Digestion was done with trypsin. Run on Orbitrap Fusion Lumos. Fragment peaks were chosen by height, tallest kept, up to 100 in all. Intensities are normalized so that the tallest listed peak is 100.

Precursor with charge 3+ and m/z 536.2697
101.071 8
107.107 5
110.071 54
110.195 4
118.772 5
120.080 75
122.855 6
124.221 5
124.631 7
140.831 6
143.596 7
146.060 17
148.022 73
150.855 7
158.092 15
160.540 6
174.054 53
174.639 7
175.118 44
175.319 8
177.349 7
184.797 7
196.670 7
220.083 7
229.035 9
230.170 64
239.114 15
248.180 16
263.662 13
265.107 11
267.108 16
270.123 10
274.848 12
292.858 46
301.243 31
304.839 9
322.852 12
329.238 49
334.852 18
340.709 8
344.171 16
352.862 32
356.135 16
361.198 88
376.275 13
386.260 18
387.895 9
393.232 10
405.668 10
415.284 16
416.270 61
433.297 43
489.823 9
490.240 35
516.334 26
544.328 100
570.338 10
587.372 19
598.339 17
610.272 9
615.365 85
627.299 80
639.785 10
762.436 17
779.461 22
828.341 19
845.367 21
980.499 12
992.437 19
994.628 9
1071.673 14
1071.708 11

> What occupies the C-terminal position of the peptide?
The residue is arginine (R).

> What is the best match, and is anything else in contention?
1) [+229.1629]-VSQAFW[+31.9898]HEWR (90%)

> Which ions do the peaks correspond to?
ion	m/z
y1	175.12
y2	361.20
y3	490.24
y4	627.30
y5	845.37
y6	992.44
y9^2+	639.79
b1	329.24
b2	416.27
b3	544.33
b4	615.37
b5	762.44
b6	980.50
y1-NH3	158.09
y2-NH3	344.17
y4-NH3	610.27
y5-NH3	828.34
b4-NH3	598.34
a1	301.24
a3	516.33
a4	587.37
HE-CO internal	239.11
HE internal	267.11
W[+31.9898]H internal	356.14
Imm-Q	101.07
Imm-H	110.07
Imm-F	120.08
intact tag	230.17

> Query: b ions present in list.
b1, b2, b3, b4, b5 and b6.

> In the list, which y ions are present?
y1, y2, y3, y4, y5, y6 and y9.

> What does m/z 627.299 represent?
That peak, m/z 627.299, is y4: the last 4 residues (HEWR), charge 1+.